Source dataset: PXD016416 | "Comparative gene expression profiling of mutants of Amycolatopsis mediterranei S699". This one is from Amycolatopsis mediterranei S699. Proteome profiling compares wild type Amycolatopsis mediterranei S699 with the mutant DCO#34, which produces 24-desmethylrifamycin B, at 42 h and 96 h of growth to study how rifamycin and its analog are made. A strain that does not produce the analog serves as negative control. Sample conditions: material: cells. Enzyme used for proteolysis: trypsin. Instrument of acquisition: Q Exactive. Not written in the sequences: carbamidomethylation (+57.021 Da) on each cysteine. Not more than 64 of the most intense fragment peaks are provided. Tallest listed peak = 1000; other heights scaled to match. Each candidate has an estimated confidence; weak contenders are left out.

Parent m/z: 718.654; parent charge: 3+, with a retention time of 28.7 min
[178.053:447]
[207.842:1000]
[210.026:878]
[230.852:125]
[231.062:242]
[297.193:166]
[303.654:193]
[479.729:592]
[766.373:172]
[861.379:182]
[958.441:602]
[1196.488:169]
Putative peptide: DDEPAKPAEGDAPAADADAEKA (uncertain)
Measured neutral mass: 2152.940 Da
Ion assignments:
- y10, 958.441
- y10(2+), 479.729
- b2, 231.062
- y9, 861.379
- b12, 1196.488
- internal PAK, 297.193